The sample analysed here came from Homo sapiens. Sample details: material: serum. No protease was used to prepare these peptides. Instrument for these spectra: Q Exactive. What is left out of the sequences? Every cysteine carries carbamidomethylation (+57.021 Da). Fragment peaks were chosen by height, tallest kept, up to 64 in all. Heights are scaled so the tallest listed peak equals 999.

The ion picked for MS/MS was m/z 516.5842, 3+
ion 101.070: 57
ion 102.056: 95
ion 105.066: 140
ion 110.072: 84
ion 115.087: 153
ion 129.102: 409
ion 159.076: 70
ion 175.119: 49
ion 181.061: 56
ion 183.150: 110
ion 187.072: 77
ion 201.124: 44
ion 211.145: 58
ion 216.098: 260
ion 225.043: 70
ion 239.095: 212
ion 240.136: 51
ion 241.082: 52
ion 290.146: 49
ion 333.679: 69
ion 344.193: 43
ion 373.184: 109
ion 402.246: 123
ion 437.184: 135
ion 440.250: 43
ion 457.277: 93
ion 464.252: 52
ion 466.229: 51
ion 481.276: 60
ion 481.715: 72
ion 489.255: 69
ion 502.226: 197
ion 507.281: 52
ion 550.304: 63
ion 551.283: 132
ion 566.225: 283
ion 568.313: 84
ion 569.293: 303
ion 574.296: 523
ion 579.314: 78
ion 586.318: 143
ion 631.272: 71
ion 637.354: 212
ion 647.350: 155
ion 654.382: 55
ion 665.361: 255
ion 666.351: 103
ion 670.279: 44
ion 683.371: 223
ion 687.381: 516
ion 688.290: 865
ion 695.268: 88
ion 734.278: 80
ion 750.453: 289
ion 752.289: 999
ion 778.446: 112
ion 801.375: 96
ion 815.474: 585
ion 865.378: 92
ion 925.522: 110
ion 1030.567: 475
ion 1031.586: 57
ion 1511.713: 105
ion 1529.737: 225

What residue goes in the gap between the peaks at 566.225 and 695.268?
Observed difference: 129.043. Matching residue: glutamate (E). Residue mass: 129.043.

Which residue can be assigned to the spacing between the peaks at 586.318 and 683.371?
gap=97.053; residue=proline (P); residue mass=97.053

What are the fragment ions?
y2 +RD (290.146), y3 +M(+15.99) (437.184), y4 +E (566.225), y5 +E (695.268), y6 +G (752.289), y7 +L (865.378), y8^2+ +P (481.715), b5 (586.318), b6 +P (683.371), y3-64 (373.184), y4-64 (502.226), y5-64 (631.272), y6-64 (688.290), y6-18 (734.278), y7-64 (801.375), b2-17 (241.082), b4-18 (481.276), b5-18 (568.313), b5-17 (569.293), b6-18 (665.361), b6-17 (666.351), b6-17^2+ (333.679), b7-18 (778.446), a1 (101.070), E immonium (102.056)

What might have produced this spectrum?
QEKLSPLGEEM(+15.99)RD 99%

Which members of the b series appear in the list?
b5 and b6.